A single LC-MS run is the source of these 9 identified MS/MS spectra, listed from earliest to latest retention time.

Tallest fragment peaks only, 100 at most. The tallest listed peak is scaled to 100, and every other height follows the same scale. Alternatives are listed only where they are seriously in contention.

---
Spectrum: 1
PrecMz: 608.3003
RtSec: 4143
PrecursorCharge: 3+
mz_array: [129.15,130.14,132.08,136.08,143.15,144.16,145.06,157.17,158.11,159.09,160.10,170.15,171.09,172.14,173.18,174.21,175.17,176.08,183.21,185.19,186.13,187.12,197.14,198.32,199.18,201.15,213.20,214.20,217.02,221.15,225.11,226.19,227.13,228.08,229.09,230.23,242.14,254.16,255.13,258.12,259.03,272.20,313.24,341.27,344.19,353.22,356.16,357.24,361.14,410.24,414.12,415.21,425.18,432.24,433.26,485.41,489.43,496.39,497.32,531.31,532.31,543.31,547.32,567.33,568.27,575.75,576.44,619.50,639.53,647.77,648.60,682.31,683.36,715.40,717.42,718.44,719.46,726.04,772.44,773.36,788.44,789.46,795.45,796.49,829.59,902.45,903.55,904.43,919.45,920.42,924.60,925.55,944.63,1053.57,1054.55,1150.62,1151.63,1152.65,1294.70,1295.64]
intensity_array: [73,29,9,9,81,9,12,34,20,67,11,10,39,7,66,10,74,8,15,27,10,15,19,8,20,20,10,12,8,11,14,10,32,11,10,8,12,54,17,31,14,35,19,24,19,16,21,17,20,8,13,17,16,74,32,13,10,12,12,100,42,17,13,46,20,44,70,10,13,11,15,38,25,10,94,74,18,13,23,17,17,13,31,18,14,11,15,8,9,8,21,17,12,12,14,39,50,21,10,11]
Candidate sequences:
* LSGGGTGFVAGNVC[Carbamidomethyl]VGSGAR, 0.90
Peak labels:
157.17,y1-H2O
173.18,a2
175.17,y1
201.15,b2
258.12,b3
639.53,b14++
647.77,y13++
717.42,b16++
902.45,y9-NH3
919.45,y9

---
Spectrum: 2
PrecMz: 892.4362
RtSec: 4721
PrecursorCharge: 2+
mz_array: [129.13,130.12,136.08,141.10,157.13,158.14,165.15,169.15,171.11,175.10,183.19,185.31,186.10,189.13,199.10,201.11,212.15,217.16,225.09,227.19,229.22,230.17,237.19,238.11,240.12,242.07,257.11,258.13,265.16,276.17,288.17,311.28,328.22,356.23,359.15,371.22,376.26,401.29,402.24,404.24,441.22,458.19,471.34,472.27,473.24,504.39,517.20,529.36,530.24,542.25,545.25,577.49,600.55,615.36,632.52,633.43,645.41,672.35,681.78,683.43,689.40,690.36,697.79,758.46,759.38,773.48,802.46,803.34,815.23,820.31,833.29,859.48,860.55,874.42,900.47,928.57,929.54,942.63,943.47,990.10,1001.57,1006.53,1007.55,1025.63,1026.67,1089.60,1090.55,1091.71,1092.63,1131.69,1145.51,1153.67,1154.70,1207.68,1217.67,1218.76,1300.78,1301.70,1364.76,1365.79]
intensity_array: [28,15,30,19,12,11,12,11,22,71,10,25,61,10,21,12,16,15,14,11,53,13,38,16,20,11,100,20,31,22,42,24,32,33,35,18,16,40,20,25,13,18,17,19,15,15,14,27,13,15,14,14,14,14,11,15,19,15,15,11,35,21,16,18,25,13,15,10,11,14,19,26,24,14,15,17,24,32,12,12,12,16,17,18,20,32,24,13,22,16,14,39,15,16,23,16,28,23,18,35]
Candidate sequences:
* GGAAVFQM[Oxidation]M[Oxidation]GLC[Carbamidomethyl]QILR, 0.99
Protein's organism: Mycolicibacterium smegmatis
Peak labels:
157.13,y1-H2O
175.10,y1
186.10,b3
257.11,b4
288.17,y2
328.22,a5
356.23,b5
401.29,y3
529.36,y4
577.49,y9++
672.35,y5-NH3
689.40,y5
690.36,y5 13C
802.46,y6
859.48,y7
1006.53,y8
1153.67,y9
1154.70,y9 13C

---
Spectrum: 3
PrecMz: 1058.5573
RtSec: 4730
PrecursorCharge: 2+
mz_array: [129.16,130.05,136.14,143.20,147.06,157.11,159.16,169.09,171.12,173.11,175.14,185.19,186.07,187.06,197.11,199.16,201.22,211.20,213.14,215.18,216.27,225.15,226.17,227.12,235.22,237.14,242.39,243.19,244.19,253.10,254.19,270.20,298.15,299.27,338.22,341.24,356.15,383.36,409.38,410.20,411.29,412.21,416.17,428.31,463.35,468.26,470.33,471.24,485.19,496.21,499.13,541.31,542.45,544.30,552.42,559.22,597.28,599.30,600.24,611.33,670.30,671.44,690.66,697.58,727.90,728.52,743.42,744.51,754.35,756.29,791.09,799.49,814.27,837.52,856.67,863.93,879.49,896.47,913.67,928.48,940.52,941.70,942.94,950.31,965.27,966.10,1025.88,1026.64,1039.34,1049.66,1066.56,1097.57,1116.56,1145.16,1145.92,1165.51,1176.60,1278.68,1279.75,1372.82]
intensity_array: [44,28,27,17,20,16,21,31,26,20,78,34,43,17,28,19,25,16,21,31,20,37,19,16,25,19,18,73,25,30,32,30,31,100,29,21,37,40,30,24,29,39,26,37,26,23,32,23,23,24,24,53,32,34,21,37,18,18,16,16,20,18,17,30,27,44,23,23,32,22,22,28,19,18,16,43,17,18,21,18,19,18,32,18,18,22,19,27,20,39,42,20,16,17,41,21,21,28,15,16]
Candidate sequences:
* LGQLEPTVLVTADGYHFAGK, 0.99
Protein's organism: Mycolicibacterium smegmatis
Peak labels:
129.16,y1-H2O
136.14,immonium Y
143.20,a2
147.06,y1
171.12,b2
186.07,y2-H2O
299.27,b3
412.21,b4
541.31,b5
559.22,y5
965.27,y9
1049.66,parent-H2O++
1066.56,y10
1165.51,y11
1278.68,y12
1279.75,y12 13C

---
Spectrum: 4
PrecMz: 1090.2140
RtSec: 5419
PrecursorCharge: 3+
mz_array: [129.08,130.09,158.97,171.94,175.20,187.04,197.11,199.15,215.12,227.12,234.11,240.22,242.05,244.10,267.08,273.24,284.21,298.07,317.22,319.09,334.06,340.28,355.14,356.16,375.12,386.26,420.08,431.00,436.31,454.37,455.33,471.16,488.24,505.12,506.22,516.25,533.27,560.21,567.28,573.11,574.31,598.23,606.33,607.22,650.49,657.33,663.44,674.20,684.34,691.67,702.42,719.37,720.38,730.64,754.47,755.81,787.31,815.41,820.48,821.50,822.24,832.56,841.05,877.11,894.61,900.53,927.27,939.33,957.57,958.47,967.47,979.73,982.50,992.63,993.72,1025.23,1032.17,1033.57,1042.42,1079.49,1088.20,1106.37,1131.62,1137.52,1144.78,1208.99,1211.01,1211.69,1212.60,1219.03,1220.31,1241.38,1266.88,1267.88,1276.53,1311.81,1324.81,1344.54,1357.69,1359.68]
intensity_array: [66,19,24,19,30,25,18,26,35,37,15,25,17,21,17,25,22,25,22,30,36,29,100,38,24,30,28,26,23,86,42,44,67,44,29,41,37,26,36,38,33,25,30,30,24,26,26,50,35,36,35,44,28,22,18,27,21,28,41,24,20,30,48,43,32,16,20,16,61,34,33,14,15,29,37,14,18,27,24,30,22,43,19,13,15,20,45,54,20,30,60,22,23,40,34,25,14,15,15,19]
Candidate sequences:
* LTGNFWLPEKVPVSNDIQSWHTLTDNEK, 0.99
Protein's organism: Mycolicibacterium smegmatis
Peak labels:
129.08,y1-H2O
158.97,immonium W
197.11,b2-H2O
215.12,b2
386.26,b4
505.12,y4
516.25,b5-NH3
533.27,b5
606.33,y5
719.37,y6 or b6
815.41,b7-NH3
820.48,y7
821.50,y7 13C
832.56,b7
894.61,y15++
957.57,y8
958.47,y8 13C
992.63,y17++
1106.37,y19++
1219.03,y21++
1266.88,b22-H2O++ or y22-H2O++

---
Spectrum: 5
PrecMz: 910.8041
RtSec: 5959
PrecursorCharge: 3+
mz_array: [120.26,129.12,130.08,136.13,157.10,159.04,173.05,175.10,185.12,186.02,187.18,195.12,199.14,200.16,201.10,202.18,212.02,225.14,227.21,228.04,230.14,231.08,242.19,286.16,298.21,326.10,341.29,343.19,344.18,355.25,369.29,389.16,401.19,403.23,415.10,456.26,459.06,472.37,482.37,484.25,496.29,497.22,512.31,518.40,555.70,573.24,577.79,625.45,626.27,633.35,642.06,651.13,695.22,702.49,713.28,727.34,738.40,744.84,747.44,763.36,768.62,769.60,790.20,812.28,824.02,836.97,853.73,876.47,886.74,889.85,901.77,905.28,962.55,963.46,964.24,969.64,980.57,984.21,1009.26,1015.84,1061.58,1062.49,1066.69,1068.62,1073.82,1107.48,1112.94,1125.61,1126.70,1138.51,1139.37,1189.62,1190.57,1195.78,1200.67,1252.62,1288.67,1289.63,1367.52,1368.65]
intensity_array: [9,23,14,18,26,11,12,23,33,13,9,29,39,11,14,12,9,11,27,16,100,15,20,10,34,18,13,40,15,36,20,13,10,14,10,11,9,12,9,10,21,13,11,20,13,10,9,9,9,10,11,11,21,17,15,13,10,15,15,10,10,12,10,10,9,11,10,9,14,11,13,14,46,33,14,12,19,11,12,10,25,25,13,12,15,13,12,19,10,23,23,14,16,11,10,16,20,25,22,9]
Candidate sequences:
* TQLLMDAVADKLEIQVSQNDLTER, 0.99
Protein's organism: Mycolicibacterium smegmatis
Peak labels:
157.10,y1-H2O
175.10,y1
230.14,b2
286.16,y2-H2O
343.19,b3
456.26,b4
518.40,y4
633.35,y5
747.44,y6
836.97,y14++
962.55,y8
963.46,y8 13C
1061.58,y9
1189.62,y10

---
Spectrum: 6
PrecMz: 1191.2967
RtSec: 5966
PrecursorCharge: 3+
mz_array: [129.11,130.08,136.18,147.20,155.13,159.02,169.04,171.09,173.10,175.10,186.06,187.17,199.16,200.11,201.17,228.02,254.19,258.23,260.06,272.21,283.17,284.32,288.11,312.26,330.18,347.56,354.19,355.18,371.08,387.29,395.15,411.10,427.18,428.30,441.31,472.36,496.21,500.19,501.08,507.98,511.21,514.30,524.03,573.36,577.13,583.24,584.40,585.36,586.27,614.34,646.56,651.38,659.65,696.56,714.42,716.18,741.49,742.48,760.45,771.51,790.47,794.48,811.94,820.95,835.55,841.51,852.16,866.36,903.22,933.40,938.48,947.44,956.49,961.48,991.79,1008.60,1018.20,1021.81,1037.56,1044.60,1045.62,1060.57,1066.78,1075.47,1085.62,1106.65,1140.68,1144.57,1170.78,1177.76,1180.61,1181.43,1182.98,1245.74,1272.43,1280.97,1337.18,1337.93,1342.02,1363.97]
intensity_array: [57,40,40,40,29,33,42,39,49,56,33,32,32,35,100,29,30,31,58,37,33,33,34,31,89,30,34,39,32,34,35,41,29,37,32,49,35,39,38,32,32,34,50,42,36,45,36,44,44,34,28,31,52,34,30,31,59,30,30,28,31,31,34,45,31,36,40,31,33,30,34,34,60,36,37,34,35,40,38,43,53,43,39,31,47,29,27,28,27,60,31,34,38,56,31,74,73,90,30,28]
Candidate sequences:
* AEELGLTWLAEIGAHGVVAGPDSTLQSQPANAIKK, 0.90
Protein's organism: Mycolicibacterium smegmatis
Peak labels:
147.20,y1
159.02,immonium W
173.10,a2
201.17,b2
330.18,b3
500.19,b5
573.36,y5
714.42,b7
741.49,y7
742.48,y7 13C
956.49,y9
1337.18,y27++

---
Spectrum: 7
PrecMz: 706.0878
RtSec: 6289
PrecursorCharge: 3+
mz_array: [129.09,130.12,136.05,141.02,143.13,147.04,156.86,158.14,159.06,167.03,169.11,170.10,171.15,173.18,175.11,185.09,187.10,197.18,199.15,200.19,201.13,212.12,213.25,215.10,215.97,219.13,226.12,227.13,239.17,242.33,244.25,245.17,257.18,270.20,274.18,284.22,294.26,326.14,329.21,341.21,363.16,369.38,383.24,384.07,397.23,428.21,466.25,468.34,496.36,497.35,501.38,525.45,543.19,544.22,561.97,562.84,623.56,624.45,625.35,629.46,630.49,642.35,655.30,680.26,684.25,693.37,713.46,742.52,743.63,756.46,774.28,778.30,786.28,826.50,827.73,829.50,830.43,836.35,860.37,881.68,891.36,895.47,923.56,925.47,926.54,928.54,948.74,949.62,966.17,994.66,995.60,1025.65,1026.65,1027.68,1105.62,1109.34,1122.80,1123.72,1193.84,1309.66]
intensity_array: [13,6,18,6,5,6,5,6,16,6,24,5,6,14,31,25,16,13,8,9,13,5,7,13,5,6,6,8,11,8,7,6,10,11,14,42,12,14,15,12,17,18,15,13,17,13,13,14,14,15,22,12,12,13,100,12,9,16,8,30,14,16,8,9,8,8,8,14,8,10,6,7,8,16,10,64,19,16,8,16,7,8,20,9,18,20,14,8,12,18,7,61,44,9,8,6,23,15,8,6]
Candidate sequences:
* LGLLVGALADAPPVSLQVQVR, 0.99
Protein's organism: Mycolicibacterium smegmatis
Peak labels:
143.13,a2
158.14,y1-NH3
171.15,b2
175.11,y1
257.18,y2-NH3
274.18,y2
284.22,b3
397.23,b4
468.34,a5
496.36,b5
501.38,y4
525.45,a6
561.97,y10++
624.45,b7
625.35,b7 13C
629.46,y5
630.49,y5 13C
742.52,y6
743.63,y6 13C
829.50,y7
830.43,y7 13C
860.37,y17++
923.56,b10
928.54,y8
994.66,b11
995.60,b11 13C
1025.65,y9
1026.65,y9 13C
1105.62,y10-NH3
1122.80,y10
1123.72,y10 13C
1193.84,y11

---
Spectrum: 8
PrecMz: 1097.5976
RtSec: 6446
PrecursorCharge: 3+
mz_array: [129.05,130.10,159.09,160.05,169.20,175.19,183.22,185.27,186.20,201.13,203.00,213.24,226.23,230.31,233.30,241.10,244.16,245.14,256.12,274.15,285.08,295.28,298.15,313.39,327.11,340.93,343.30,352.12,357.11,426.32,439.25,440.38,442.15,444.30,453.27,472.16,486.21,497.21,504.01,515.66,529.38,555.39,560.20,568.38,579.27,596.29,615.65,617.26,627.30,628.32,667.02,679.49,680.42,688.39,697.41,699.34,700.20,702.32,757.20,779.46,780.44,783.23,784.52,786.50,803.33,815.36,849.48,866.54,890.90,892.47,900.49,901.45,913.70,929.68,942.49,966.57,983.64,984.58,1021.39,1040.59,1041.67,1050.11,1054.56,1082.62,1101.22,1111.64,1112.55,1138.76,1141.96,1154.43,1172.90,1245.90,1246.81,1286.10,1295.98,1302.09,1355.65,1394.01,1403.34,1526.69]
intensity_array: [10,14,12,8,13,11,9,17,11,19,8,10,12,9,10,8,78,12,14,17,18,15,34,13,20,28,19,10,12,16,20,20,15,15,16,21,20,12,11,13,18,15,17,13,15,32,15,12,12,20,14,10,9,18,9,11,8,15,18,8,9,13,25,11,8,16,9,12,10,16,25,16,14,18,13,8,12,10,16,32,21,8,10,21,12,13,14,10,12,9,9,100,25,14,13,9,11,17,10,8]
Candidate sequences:
* LALAGEFVPDAVNVGGGVVGEEVAPWLELVRK, 0.90
Protein's organism: Mycolicibacterium smegmatis
Peak labels:
129.05,y1-H2O
159.09,immonium W
185.27,b2 or b4++
298.15,b3
426.32,b5
555.39,b6
627.30,y5-NH3
702.32,b7
784.52,b17++
890.90,y16++
1040.59,y8
1041.67,y8 13C
1054.56,y20++
1111.64,y9
1245.90,y24++

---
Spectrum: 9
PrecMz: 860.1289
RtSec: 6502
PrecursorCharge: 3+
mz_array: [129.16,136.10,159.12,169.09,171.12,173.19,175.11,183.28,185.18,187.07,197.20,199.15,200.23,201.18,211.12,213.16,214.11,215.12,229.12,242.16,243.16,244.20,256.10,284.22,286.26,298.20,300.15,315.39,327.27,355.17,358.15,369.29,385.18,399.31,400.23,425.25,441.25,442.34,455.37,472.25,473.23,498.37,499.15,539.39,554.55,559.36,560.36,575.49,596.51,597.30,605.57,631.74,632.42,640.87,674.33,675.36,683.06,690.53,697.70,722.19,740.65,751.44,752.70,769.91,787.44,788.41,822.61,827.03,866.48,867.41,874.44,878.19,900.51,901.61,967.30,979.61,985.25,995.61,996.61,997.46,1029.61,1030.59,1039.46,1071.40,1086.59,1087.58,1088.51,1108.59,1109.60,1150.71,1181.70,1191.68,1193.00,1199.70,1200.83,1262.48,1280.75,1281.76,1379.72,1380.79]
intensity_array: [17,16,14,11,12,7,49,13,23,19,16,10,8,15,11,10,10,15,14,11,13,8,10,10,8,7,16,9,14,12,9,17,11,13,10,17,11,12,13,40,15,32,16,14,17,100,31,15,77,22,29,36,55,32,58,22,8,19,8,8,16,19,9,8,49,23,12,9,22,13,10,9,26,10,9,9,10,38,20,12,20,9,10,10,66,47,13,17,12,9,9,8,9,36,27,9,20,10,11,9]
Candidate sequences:
* LVRPADVDELTAVLGELLDSPAER, 0.99
Protein's organism: Mycolicibacterium smegmatis
Peak labels:
175.11,y1
185.18,a2 or b3++
213.16,b2
369.29,b3
472.25,y4
473.23,y4 13C
498.37,b9++
559.36,y5
560.36,y5 13C
605.57,b11++
640.87,b12++
674.33,y6
675.36,y6 13C
690.53,b13++
751.44,b7
787.44,y7
788.41,y7 13C
866.48,b8
867.41,b8 13C
900.51,y8
901.61,y8 13C
995.61,b9
996.61,b9 13C
1029.61,y9
1030.59,y9 13C
1086.59,y10
1087.58,y10 13C
1108.59,b10
1109.60,b10 13C
1181.70,y11-H2O or a11
1191.68,b11-H2O
1199.70,y11
1200.83,y11 13C
1280.75,b12
1281.76,b12 13C
1379.72,b13
1380.79,b13 13C

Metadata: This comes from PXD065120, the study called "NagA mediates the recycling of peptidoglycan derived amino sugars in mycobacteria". The sample was sourced from Mycolicibacterium smegmatis. The sample: material: whole cells; medium: Middlebrook 7H9; time: mid-exponential phase (OD600 0.8); genotype: wild type. Digest: trypsin. Tandem mass spectra were obtained on Orbitrap Fusion. Fragment masses are of low resolution, good to about 0.5 m/z.